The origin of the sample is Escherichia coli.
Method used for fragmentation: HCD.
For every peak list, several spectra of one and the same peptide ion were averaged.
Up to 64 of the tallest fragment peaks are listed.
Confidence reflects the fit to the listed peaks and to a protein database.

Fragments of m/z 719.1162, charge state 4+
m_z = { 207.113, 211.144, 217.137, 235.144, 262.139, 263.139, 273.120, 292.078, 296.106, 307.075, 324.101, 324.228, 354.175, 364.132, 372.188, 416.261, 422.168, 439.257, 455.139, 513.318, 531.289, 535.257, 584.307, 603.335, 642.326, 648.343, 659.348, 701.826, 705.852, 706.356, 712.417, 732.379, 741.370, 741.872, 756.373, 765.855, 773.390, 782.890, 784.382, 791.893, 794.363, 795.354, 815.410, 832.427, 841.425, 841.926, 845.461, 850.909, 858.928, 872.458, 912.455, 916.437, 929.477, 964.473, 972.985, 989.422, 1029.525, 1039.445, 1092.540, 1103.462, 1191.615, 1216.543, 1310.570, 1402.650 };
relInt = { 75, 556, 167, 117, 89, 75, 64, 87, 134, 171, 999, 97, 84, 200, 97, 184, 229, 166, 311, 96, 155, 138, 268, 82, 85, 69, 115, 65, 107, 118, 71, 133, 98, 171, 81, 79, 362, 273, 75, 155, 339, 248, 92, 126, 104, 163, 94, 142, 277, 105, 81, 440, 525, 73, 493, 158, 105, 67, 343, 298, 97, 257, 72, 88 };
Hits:
  KVLFSHPGSN(deam)DLDATVVYGVNQDQLR 90%
Theoretical neutral mass: 2872.4355 Da
Intensity explained: 34%
Cleavages seen: 11 of 25
What each peak is: y3 (416.261); y4 (531.289); y5 (659.348); y6 (773.390); y7 (872.458); y8 (929.477); y9 (1092.540); y10 (1191.615); b6 (712.417); b13^2 (706.356); b14^2 (741.872); b16^2 (841.926); b18^2 (972.985); y5-NH3 (642.326); y6-NH3 (756.373); y8-NH3 (912.455); b2-NH3 (211.144); b3-NH3 (324.228); b18-NH3^2 (964.473)